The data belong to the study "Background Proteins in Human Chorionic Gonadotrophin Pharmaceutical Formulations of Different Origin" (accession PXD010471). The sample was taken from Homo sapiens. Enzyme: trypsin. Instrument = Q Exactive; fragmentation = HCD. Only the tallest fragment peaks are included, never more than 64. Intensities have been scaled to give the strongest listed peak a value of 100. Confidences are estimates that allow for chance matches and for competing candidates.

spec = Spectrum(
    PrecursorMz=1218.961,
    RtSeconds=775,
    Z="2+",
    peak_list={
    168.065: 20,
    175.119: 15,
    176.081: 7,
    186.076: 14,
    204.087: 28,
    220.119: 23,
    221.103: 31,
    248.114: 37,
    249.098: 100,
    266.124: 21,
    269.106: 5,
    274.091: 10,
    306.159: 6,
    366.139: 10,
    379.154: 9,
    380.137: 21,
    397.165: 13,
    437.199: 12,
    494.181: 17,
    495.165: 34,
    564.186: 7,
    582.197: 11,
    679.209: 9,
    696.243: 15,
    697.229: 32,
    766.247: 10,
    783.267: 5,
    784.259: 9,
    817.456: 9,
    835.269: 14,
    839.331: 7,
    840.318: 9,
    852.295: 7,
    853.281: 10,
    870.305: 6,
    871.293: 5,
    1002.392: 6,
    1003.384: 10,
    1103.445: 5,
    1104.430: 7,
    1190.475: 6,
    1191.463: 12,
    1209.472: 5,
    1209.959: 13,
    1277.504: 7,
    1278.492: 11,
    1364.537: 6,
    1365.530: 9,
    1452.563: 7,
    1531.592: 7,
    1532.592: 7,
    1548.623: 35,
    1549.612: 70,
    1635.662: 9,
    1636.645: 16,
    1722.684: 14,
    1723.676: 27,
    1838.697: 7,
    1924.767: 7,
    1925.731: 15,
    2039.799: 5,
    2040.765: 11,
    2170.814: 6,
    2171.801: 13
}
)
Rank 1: QHMDSDSSPSSSSTYC[Carbamidomethyl]NQ[Deamidated]MMR
Confidence in the match: 60%
Next best: QHMDSDSSPSSSSTYC[Carbamidomethyl]N[Deamidated]QMMR (35%)
Source protein: Ribonuclease pancreatic (RNASE1, P07998)
Protein positions: 39-59
Neutral mass: 2435.907 Da
Peak annotations for the first candidate:
- 249.098: b2-NH3
- 1549.612: y13
- 248.114: b2-H2O
- 495.165: b4-NH3
- 697.229: b6-NH3
- 1723.676: y15
- 266.124: b2
- 380.137: b3-NH3
- 494.181: b4-H2O
- 1636.645: y14
- 1925.731: y17
- 175.119: y1
- 696.243: b6-H2O
- 2171.801: y19
- 397.165: b3
- 1209.959: precursor-H2O^2
- 1191.463: y9
- 437.199: y3
- 2040.765: y18
- 1278.492: y10
- 582.197: b5-NH3
- 1003.384: y7
- 840.318: y6
- 1365.530: y11
- 379.154: b3-H2O
- 784.259: b7-NH3
- 1838.697: y16
- 1452.563: y12
- 1532.592: y13-NH3
- 1104.430: y8
- 1531.592: y13-H2O
- 870.305: b8-H2O
- 306.159: y2
- 269.106: int. HM
- 871.293: b8-NH3
- 783.267: b7-H2O